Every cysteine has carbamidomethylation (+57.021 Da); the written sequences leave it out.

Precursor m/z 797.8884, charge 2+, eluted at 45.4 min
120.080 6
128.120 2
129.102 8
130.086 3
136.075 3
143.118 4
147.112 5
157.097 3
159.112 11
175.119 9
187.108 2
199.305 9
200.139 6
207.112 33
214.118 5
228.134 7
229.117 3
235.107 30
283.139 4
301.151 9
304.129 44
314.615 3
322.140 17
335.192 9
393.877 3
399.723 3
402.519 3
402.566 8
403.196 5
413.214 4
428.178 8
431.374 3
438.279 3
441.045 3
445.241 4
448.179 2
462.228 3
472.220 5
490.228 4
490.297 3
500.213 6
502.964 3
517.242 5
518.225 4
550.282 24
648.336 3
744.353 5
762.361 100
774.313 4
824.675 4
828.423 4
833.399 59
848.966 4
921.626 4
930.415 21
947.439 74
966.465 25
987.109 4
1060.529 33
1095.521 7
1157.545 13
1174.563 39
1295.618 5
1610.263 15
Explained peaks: 147.112: y1 +K, 335.192: y3 +ST, 550.282: y5 +SQ, 762.361: y7 +PD, 947.439: y9 +NA, 1060.529: y10 +L, 1174.563: y11 +N, 235.107: b2 +SF, 322.140: b3 +S, 648.336: b6 +VNL, 129.102: y1-H2O, 130.086: y1-NH3, 445.241: y4-H2O, 930.415: y9-NH3, 1157.545: y11-NH3, 304.129: b3-H2O, 403.196: b4-H2O, 517.242: b5-H2O, 518.225: b5-NH3, 207.112: a2, 159.112: SV-CO internal, 187.108: SV internal, 200.139: NL-CO internal, 214.118: VN internal, 228.134: NL internal, 283.139: NAP internal, 301.151: SVN internal, 413.214: NLNA internal, 428.178: PDSQ internal, 120.080: imm F
Shortlist:
1) SFSVNLNAPDSQSTK [confident]
Modified residues: none; Molecular formula: C67H107N19O26; Calculated mass: 1593.7635 Da; Error: -0.8 ppm; Cleavages seen: 9 of 14; Taxon: Schistosoma mansoni; Measured neutral mass: 1593.762 Da

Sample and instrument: Origin (species): Schistosoma mansoni. The sample: material: esophageal fragment of adult worm; time: adult, 45 days after mouse infection. Proteolysis was carried out with trypsin. Measured on Q Exactive HF.